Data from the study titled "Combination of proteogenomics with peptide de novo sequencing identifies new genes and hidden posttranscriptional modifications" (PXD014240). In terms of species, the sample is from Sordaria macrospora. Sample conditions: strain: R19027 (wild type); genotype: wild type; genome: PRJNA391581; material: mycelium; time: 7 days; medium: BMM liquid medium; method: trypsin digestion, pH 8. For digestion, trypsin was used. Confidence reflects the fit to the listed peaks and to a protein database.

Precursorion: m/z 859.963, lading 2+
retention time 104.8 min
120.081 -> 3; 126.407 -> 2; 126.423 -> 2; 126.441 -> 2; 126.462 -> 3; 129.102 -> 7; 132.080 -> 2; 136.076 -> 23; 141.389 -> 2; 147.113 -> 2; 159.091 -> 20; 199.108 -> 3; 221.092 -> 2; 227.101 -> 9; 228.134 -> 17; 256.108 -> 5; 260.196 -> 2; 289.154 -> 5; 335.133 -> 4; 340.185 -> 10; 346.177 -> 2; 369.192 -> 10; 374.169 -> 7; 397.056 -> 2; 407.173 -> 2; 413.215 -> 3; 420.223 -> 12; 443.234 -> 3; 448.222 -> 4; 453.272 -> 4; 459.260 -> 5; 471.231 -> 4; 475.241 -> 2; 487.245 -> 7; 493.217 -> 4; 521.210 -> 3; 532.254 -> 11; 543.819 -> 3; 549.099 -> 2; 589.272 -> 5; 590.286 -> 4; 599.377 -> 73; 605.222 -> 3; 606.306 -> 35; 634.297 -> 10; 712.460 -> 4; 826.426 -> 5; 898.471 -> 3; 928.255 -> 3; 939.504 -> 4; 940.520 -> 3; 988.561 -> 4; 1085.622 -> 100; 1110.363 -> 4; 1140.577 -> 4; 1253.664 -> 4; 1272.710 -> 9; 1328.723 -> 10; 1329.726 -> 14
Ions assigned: y1 +K = 147.113, y2 +L = 260.196, y5 +PEL = 599.377, y6 +L = 712.460, y8 +EF = 988.561, y9 +P = 1085.622, y11 +GW = 1328.723, b3 +GGI = 228.134, b5 +YG = 448.222, b6 +W = 634.297, y1-H2O = 129.102, a5 = 420.223, a6 = 606.306, internal-PE-CO = 199.108, internal-YG = 221.092, internal-PE = 227.101, internal-LPE = 340.185, internal-PEF = 374.169, internal-YGW = 407.173, internal-LPEL = 453.272, immonium F = 120.081, immonium Y = 136.076, immonium W = 159.091, y11+i = 1329.726
Assignment: GGIYGWPEFLPELLK
Certainty: secure
Modified residues: none
Cleavages seen: 9 of 14
Source protein: Importin N-terminal domain-containing protein (SMACR_02551, A0A8S8ZGY0)
Position in protein: 129-143
Protein's organism: Sordaria macrospora
Observed mass: 1717.911 Da
Order not fixed by the main ion series: G1-I3, E8-F9, P11-L13